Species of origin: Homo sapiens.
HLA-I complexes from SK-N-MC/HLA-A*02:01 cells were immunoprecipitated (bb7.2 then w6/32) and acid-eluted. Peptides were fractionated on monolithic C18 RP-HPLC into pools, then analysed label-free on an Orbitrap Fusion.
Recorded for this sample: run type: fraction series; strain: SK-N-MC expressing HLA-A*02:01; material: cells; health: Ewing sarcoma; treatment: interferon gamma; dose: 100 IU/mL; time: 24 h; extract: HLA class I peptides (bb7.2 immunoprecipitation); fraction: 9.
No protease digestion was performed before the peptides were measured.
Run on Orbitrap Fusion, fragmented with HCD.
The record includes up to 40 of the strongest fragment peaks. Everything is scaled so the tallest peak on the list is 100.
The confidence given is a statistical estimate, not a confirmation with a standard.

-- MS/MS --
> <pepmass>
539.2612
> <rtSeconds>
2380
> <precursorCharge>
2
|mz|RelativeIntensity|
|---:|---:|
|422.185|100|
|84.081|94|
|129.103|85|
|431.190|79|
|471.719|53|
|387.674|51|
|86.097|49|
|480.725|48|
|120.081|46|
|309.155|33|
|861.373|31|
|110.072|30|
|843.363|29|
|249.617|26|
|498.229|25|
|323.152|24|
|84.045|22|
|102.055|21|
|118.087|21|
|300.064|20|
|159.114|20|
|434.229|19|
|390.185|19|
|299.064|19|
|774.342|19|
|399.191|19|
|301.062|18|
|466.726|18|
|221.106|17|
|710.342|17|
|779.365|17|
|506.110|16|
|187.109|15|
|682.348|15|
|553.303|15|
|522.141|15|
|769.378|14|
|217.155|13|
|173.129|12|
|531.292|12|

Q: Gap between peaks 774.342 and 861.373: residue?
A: The gap is 87.031, which matches serine (S), residue mass 87.032.

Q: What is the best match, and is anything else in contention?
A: RM(ox)HGFESVV
Chance of being right: 0.99

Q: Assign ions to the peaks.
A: 422.19 (b(7)-H2O 2+); 431.19 (b(7) 2+); 471.72 (b(8)-H2O 2+); 387.67 (b(6) 2+); 480.73 (b(8) 2+); 120.08 (F immonium); 861.37 (b(7)); 110.07 (H immonium); 843.36 (b(7)-H2O); 249.62 (b(4) 2+); 498.23 (b(4)); 323.15 (b(5) 2+); 84.05 (E-H2O immonium); 102.06 (E immonium); 118.09 (y(1)); 159.11 (internal SV-CO); 434.23 (b(4)-CH4SO); 774.34 (b(6)); 710.34 (b(6)-CH4SO); 187.11 (internal SV); 217.16 (y(2))

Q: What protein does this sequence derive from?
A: Nuclear factor related to kappa-B-binding protein (NFRKB, Q6P4R8), residues 539 to 547.